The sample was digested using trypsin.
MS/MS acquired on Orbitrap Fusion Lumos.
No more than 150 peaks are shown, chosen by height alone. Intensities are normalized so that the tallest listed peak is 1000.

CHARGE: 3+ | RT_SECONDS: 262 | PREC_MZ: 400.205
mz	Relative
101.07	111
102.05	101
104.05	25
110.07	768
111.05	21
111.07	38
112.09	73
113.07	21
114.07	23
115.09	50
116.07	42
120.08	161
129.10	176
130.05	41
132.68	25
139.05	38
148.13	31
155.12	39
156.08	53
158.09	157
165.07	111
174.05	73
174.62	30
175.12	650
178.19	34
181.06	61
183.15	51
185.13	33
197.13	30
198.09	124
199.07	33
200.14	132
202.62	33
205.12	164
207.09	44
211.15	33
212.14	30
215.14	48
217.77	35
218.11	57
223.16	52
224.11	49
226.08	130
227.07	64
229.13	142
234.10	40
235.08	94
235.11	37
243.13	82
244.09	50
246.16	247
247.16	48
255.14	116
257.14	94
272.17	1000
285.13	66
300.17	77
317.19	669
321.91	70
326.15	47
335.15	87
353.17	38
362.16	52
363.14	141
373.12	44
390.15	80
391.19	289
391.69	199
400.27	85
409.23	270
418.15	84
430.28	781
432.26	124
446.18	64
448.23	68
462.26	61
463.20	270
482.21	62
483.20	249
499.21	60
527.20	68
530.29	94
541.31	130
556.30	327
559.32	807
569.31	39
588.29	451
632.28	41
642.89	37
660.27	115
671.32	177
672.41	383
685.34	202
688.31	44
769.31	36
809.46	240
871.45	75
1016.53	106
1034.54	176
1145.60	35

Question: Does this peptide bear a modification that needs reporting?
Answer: Modified: yes (oxidation on M1).

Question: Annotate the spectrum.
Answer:
- 175.12: y1 +R
- 246.16: y2 +A
- 317.19: y3 +A
- 430.28: y4 +L
- 559.32: y5 +E
- 672.41: y6 +L
- 809.46: y7 +H
- 462.26: y8++ +N
- 390.15: b3 +M(+15.99)QN
- 527.20: b4 +H
- 158.09: y1-NH3
- 229.13: y2-NH3
- 300.17: y3-NH3
- 541.31: y5-H2O
- 1034.54: y9-NH3
- 326.15: b3-CH4SO
- 373.12: b3-NH3
- 463.20: b4-CH4SO
- 499.21: a4
- 185.13: internal LA
- 215.14: internal LE-CO
- 243.13: internal LE
- 101.07: immonium Q
- 102.05: immonium E
- 104.05: immonium M
- 110.07: immonium H
- 112.09: immonium R-NH3
- 111.07: immonium H isotope
- 247.16: y2 isotope

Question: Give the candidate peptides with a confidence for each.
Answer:
1) M(+15.99)QNHLELAAR | 99%

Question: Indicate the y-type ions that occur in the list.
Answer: y1, y2, y3, y4, y5, y6, y7 and y8.

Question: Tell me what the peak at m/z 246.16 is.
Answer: The identity of the m/z 246.16 peak is y2: the last 2 residues (AR), charge 1+.

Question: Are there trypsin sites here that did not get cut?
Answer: Missed cleavages: none.